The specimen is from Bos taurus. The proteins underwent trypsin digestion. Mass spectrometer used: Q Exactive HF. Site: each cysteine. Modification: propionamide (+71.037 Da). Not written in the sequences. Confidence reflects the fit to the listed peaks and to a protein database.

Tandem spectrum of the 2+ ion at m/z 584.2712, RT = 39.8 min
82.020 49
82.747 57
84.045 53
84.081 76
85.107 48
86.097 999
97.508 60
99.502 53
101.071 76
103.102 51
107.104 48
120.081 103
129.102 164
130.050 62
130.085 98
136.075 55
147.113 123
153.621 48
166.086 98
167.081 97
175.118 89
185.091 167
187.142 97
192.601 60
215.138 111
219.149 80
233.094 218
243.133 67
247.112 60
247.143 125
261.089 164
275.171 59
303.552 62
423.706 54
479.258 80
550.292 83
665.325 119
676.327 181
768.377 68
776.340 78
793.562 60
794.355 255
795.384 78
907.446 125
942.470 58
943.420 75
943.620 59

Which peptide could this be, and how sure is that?
EMIEDAGFQK (confidence 99%)

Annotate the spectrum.
86.097 → immonium L/I
794.355 → y7
233.094 → a2
129.102 → y1-H2O
261.089 → b2
907.446 → y8
147.113 → y1
665.325 → y6
215.138 → internal-IE-CO
120.081 → immonium F
130.085 → y1-NH3
550.292 → y5
479.258 → y4
776.340 → y7-H2O
101.071 → immonium Q
84.081 → immonium K-NH3
243.133 → internal-IE
275.171 → y2
84.045 → immonium E-H2O

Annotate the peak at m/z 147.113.
The peak at m/z 147.113 belongs to y1, i.e. the last residue (K), charge 1+.

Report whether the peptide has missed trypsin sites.
No missed sites.